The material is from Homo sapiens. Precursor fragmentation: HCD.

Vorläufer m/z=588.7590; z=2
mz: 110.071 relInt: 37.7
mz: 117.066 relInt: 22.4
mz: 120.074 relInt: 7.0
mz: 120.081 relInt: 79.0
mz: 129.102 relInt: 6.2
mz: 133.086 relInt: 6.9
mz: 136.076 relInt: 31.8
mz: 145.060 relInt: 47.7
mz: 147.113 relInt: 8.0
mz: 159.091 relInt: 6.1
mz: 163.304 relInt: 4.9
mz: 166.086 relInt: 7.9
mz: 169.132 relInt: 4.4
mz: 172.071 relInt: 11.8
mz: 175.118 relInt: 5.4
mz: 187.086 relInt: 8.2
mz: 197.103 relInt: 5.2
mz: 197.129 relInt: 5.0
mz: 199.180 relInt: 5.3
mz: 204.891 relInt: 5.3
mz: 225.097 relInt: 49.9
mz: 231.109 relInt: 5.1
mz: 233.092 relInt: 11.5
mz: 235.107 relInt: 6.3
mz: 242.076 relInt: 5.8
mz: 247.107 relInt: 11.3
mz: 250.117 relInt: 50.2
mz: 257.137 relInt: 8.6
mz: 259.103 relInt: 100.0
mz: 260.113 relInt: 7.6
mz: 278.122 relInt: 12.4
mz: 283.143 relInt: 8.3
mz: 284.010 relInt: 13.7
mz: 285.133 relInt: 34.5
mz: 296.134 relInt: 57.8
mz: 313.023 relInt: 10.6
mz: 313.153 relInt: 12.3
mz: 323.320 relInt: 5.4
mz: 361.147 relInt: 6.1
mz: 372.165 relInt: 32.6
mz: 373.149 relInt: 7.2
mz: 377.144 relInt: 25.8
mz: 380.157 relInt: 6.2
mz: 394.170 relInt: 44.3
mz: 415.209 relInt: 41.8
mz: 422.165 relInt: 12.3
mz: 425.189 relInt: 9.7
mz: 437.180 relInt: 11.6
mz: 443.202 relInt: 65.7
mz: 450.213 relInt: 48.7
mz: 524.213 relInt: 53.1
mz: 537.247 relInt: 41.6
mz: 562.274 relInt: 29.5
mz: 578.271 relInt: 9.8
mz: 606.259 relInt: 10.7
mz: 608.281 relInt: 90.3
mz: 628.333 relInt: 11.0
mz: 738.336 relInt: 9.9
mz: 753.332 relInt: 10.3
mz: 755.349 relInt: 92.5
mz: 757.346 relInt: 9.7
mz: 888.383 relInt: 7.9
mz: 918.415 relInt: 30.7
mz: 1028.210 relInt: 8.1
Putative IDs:
1. SGNYFASHFF - 99%
Molecular formula: C57H69N13O15 | Calculated mass: 1175.5036 Da | Share of listed intensity explained: 68% | Cleavages seen: 8 of 9 | Organism: Homo sapiens | Precursor neutral mass: 1175.503 Da | Residues whose order the peaks leave open: S1-G2
Peak identities:
* 166.086 = y1
* 313.153 = y2
* 450.213 = y3
* 537.247 = y4
* 608.281 = y5
* 755.349 = y6
* 918.415 = y7
* 145.060 = b2
* 259.103 = b3
* 422.165 = b4
* 242.076 = b3-17
* 117.066 = a2
* 231.109 = a3
* 394.170 = a4
* 172.071 = internal GN
* 197.103 = internal SH-28
* 225.097 = internal SH
* 257.137 = internal HF-28
* 278.122 = internal ASH-18
* 285.133 = internal HF
* 296.134 = internal ASH
* 372.165 = internal SHF
* 443.202 = internal FASH
* 110.071 = imm. H
* 120.081 = imm. F
* 136.076 = imm. Y